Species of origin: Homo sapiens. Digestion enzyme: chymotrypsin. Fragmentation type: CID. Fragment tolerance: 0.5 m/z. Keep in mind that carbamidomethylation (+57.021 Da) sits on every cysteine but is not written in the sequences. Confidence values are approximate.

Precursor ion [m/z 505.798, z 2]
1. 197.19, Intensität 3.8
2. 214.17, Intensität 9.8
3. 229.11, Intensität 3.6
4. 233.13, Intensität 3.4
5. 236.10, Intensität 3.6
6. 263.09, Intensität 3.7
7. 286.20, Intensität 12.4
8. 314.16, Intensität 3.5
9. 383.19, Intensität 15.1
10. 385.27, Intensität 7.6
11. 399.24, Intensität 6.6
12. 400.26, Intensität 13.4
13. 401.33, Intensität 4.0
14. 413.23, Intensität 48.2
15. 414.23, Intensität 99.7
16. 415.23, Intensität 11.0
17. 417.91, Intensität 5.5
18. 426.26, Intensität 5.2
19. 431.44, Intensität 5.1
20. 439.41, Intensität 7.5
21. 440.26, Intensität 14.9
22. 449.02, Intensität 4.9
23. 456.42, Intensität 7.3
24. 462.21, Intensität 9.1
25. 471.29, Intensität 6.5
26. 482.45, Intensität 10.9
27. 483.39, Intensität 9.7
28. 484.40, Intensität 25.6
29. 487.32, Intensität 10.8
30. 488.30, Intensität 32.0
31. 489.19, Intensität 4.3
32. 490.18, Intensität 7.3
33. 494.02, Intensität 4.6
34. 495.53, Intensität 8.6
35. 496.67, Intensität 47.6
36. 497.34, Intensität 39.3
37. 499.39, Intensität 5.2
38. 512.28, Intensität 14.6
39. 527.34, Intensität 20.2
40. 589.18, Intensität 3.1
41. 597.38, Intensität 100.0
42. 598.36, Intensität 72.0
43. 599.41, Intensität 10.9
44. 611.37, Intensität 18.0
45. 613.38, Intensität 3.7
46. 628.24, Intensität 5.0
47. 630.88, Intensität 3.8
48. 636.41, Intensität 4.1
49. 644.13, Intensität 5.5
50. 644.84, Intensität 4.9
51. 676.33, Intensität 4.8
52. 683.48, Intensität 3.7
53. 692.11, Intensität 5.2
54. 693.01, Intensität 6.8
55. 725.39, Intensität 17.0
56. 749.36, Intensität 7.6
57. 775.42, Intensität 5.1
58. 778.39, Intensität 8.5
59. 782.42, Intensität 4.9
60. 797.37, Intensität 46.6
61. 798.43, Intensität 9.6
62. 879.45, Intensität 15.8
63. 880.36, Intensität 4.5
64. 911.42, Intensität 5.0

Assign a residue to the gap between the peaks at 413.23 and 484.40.
The two peaks differ by 71.17; this matches alanine (A), residue mass 71.04.

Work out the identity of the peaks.
229.11 y2 +PL | 414.23 y4 +QG | 527.34 y5 +I | 598.36 y6 +A | 314.16 b3 +IEA | 413.23 b4 +V | 484.40 b5 +A | 597.38 b6 +I | 725.39 b7 +Q | 782.42 b8 +G | 879.45 b9 +P | 385.27 a4 | 286.20 y3 or a3 | 496.67 prec-H2O++ | 415.23 y4 isotope | 599.41 y6 isotope | 880.36 b9 isotope

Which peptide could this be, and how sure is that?
IEAVAIQGPL (99%)